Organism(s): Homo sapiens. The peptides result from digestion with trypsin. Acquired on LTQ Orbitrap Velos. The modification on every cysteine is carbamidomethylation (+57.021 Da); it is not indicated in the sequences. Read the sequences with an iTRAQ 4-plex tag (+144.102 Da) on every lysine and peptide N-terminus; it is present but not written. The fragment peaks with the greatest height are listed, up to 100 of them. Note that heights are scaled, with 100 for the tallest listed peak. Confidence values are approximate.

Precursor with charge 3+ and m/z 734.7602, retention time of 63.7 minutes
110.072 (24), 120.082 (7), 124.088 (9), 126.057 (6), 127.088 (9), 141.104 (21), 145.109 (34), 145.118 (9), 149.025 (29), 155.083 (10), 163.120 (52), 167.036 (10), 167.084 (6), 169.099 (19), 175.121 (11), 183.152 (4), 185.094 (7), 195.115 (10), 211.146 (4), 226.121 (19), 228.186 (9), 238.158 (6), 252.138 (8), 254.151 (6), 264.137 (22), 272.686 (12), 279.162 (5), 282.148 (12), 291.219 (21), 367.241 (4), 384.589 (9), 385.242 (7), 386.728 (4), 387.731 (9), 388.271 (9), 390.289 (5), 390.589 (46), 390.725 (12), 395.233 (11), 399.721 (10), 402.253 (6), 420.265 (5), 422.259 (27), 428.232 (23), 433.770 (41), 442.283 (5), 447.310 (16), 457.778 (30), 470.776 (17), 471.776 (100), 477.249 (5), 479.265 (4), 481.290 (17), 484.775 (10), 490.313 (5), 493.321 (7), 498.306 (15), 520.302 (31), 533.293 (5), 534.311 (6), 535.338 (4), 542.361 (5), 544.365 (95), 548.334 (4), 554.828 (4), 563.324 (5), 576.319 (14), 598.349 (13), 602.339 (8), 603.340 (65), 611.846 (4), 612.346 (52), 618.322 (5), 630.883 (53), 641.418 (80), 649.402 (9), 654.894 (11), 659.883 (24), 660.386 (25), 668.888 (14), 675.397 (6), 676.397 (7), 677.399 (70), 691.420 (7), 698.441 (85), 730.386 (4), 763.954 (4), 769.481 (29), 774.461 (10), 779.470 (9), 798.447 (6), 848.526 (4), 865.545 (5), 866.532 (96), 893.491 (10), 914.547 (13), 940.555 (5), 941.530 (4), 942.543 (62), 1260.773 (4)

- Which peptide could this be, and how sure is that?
  MEKPPAPPSLPAGPPGVK (secure)

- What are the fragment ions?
  291.219	y1
390.289	y2
447.310	y3
544.365	y4
272.686	y4(2+)
641.418	y5
698.441	y6
769.481	y7
385.242	y7(2+)
866.532	y8
433.770	y8(2+)
490.313	y9(2+)
630.883	y12(2+)
677.399	b3
387.731	b4(2+)
942.543	b6
471.776	b6(2+)
520.302	b7(2+)
612.346	b9(2+)
668.888	b10(2+)
603.340	b9-18(2+)
659.883	b10-18(2+)
649.402	a3
914.547	a6
127.088	internal GP-28
141.104	internal PA-28
155.083	internal GP
167.084	internal PS-18
169.099	internal PA
183.152	internal LP-28
185.094	internal PS
195.115	internal PP
211.146	internal LP
226.121	internal PAG
252.138	internal GPP
254.151	internal PGV
264.137	internal PPS-18
282.148	internal PPS
395.233	internal PPSL
402.253	internal EK
477.249	internal PAGPPG
563.324	internal PAPPSL
660.386	b10-18(2+) iso1

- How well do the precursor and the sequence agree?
  The calculated m/z comes out at 734.7609, for an error of -0.9 ppm.

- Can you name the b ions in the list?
  b3, b4, b6, b7, b9 and b10.